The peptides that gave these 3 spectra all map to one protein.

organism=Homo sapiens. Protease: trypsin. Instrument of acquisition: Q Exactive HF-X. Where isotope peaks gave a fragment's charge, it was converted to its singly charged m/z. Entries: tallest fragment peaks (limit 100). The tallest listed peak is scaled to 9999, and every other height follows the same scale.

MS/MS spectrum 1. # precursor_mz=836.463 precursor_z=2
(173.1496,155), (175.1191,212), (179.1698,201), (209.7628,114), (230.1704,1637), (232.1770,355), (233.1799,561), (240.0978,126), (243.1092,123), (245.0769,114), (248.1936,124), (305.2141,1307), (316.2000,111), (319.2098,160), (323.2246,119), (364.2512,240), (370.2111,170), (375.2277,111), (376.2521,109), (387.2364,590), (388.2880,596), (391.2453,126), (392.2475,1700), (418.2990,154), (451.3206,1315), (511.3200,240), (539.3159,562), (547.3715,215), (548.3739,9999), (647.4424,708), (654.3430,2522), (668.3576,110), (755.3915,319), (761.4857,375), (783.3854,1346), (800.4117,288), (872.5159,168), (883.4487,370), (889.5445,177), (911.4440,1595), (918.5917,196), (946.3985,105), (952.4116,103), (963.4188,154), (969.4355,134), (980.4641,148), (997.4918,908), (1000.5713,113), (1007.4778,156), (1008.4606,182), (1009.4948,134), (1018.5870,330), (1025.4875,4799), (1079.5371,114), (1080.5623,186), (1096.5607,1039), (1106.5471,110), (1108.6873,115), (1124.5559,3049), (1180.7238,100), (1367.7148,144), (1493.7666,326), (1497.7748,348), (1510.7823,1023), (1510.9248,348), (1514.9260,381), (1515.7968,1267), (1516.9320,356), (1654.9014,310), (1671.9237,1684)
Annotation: 451.32: y1, 548.37: y2, 647.44: y3, 761.49: y4, 889.54: y5, 1018.59: y6, 392.25: b1, 539.32: b2, 654.34: b3, 783.39: b4, 911.44: b5, 1025.49: b6, 1124.56: b7, 872.52: y5-NH3, 1000.57: y6-H2O, 1007.48: b6-H2O, 1008.46: b6-NH3, 1106.55: b7-H2O, 364.25: a1, 511.32: a2, 755.39: a4, 883.45: a5, 997.49: a6, 1096.56: a7, 1671.92: p, 243.11: QN internal, 245.08: DE internal, 305.21: cleaved tag
Plausible peptides:
  [TMTpro]-SFDEQNVPK[TMTpro], confident

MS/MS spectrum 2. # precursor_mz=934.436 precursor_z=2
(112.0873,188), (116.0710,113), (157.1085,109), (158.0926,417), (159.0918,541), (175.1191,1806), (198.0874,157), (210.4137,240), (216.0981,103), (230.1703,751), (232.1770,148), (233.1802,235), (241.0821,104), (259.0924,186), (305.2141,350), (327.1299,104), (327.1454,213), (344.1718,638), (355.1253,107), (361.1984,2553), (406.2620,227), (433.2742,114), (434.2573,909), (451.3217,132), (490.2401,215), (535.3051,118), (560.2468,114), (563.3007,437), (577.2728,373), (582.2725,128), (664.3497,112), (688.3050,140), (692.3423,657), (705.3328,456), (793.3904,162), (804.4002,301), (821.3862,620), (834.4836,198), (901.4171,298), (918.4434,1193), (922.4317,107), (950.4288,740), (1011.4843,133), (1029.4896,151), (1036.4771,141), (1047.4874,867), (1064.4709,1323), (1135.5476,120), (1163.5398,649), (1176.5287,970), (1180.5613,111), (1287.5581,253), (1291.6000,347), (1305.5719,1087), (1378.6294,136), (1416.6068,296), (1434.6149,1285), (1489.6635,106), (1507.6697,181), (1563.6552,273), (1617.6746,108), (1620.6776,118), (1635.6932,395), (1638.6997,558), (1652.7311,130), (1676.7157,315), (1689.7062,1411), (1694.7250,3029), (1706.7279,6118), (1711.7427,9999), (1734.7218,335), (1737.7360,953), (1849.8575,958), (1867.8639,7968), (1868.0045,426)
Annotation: 175.12: y1, 361.20: y2, 490.24: y3, 577.27: y4, 705.33: y5, 804.40: y6, 918.44: y7, 1047.49: y8, 1176.53: y9, 1305.57: y10, 1434.61: y11, 434.26: b1, 563.30: b2, 692.34: b3, 821.39: b4, 950.43: b5, 1064.47: b6, 1163.54: b7, 1291.60: b8, 1378.63: b9, 1507.67: b10, 157.11: y1-H2O, 158.09: y1-NH3, 344.17: y2-NH3, 560.25: y4-NH3, 688.31: y5-NH3, 901.42: y7-NH3, 1287.56: y10-H2O, 1416.61: y11-H2O, 1489.66: b10-H2O, 1676.72: b11-NH3, 406.26: a1, 535.31: a2, 664.35: a3, 793.39: a4, 922.43: a5, 1036.48: a6, 1135.55: a7, 1867.86: p, 112.09: imm R-NH3, 159.09: imm W, 305.21: cleaved tag
Plausible peptides:
  [TMTpro]-EEEEENVQSEWR, confident

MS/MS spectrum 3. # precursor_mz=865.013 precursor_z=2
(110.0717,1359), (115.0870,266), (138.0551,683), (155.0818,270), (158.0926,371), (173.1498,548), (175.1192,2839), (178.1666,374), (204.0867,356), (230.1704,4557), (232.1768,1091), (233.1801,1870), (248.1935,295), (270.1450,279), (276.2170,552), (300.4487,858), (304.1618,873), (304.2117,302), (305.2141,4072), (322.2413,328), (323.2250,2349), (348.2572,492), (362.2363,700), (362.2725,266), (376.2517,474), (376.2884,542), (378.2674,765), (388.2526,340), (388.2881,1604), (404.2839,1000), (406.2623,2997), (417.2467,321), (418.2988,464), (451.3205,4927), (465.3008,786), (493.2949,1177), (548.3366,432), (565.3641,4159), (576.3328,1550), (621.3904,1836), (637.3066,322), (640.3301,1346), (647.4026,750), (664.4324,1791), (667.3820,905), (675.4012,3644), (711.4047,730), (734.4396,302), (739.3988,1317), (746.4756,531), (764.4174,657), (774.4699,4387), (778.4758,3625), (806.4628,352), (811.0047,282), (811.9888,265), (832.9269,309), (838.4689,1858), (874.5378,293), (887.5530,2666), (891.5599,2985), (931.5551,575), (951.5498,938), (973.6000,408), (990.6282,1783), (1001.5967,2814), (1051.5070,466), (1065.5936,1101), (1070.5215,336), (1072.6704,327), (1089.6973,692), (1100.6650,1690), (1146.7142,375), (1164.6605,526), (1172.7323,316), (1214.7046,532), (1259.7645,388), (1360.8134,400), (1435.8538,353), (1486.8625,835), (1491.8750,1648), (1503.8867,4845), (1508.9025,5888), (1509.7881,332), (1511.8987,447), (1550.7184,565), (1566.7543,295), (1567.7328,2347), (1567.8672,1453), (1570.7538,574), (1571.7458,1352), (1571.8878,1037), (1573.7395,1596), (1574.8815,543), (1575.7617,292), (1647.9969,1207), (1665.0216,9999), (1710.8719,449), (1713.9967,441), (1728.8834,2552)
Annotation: 451.32: y1, 565.36: y2, 664.43: y3, 778.48: y4, 891.56: y5, 990.63: y6, 1089.70: y7, 406.26: b1, 493.29: b2, 640.33: b3, 739.40: b4, 838.47: b5, 951.55: b6, 1065.59: b7, 1164.66: b8, 548.34: y2-NH3, 647.40: y3-NH3, 874.54: y5-NH3, 973.60: y6-NH3, 1072.67: y7-NH3, 1172.73: y8-CH4SO, 1259.76: y9-CH4SO, 576.33: b3-CH4SO, 675.40: b4-CH4SO, 774.47: b5-CH4SO, 887.55: b6-CH4SO, 1001.60: b7-CH4SO, 1100.67: b8-CH4SO, 1214.70: b9-CH4SO, 378.27: a1, 465.30: a2, 711.40: a4, 305.21: cleaved tag
Plausible peptides:
  [TMTpro]-TSM[Oxidation]VVLNVNK[TMTpro], confident

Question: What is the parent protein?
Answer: Supervillin (SVIL, O95425).